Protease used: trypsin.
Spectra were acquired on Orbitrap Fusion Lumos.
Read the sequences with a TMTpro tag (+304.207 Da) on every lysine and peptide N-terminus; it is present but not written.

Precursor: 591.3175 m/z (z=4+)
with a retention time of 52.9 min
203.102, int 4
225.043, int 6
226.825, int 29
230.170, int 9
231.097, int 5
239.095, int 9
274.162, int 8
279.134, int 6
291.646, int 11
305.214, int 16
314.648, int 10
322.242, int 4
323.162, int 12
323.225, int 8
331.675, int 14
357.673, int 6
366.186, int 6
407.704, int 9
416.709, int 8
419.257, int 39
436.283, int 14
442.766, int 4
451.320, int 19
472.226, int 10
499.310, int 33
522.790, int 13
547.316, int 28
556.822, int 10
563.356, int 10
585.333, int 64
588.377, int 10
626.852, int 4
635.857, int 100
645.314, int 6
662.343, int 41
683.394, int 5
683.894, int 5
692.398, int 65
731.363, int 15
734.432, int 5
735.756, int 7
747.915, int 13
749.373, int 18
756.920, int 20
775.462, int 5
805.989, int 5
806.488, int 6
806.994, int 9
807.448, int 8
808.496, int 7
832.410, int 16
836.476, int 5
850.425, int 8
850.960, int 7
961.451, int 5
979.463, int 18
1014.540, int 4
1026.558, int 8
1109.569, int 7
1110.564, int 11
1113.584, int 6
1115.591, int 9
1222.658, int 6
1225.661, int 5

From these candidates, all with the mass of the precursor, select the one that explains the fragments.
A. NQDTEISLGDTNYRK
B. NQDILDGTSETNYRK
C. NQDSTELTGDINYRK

C, peptide NQDSTELTGDINYRK. b and y ions that find a matching peak: 7 for A, 6 for B and 16 for C.

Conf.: secure, 99%
Peak annotations: 203.10 (int TE-CO); 231.10 (int TE); 305.21 (whole tag); 419.26 (b1); 442.77 (y4 2+); 451.32 (y1); 499.31 (y5 2+); 547.32 (b2); 556.82 (y6 2+); 585.33 (y7 2+); 626.85 (y8-H2O 2+); 635.86 (y8 2+); 645.31 (b3-NH3); 662.34 (b3); 683.39 (y9-H2O 2+); 683.89 (y9-H2O 2+ isotope); 692.40 (y9 2+); 731.36 (b4-H2O); 747.92 (y10-H2O 2+); 749.37 (b4); 756.92 (y10 2+); 807.45 (y11 2+); 832.41 (b5-H2O); 850.43 (b5); 850.96 (y12 2+); 961.45 (b6-H2O); 979.46 (b6)